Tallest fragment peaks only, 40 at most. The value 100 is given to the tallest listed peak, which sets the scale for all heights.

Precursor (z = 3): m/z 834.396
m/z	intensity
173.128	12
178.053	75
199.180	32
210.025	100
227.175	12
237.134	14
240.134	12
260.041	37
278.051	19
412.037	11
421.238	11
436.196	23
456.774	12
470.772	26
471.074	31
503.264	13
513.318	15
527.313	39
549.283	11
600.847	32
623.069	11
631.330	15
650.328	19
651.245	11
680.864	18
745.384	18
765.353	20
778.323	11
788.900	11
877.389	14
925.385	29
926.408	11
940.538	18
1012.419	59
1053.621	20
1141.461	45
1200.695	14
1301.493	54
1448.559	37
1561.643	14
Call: VHKHEPLVLFC(cam)ESC(cam)DTLTC(cam)R, secure, 99%
Mods: carbamidomethylation on C11, carbamidomethylation on C14 and carbamidomethylation on C19
Chemical formula: C106H169N31O33S3
Monoisotopic mass: 2500.1661 Da
Cleavages seen: 13 of 19
From protein: Transcription intermediary factor 1-beta (TRIM28, Q13263)
Position in protein: 211-230
Protein's organism: Homo sapiens
Residues the ladder does not order: V1-H2, K3-E5, P6-L7, T18-R20
Fragment annotation: y8 (1012.419), y10 (1301.493), y9 (1141.461), b9^2 (527.313), y11 (1448.559), b10^2 (600.847), y7 (925.385), b8^2 (470.772), y3 (436.196), b9 (1053.621), y6 (765.353), y5 (650.328), b12^2 (745.384), b11^2 (680.864), b8 (940.538), b5 (631.330), y12 (1561.643), b10 (1200.695), b2 (237.134), y10^2 (651.245), b7^2 (421.238), y4 (549.283), b13^2 (788.900)

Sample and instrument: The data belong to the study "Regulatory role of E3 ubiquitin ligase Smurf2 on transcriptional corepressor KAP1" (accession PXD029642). Sample source (organism): Homo sapiens. Experimental condition: strain: HEK293T; material: cells; genotype: FLAG-KAP1 overexpression. The sample was digested using trypsin. These are HCD spectra acquired on Q Exactive.